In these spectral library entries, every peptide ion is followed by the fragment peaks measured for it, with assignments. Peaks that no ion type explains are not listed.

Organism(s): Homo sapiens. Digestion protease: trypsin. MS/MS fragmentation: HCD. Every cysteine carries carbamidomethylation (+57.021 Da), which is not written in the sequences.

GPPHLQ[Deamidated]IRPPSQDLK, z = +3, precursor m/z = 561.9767
110.071 11 Imm-H
127.087 96 a2
129.102 29 y1-H2O
130.086 16 y1-NH3
147.112 30 y1
155.081 54 b2
207.124 6 int. PH-CO
223.155 4 int. HL-CO
234.123 8 b3-H2O
235.118 39 int. PH
242.186 8 y2-H2O
251.150 8 int. HL
260.196 67 y2
348.204 4 int. PHL
361.195 3 a4
375.221 4 y3
389.193 6 b4
502.277 8 b5
510.617 3 y13^3+
525.229 6 int. PPSQD
527.305 10 y9^2+
542.972 11 y14^3+
591.825 4 y10^2+
648.369 21 y11^2+
712.867 48 b13^2+
716.901 40 y12^2+
756.418 7 y13-H2O^2+
765.424 100 y13^2+
769.407 3 b14^2+
784.421 15 y7
1182.639 12 y10
1295.719 12 y11
ID confidence: confident, 99%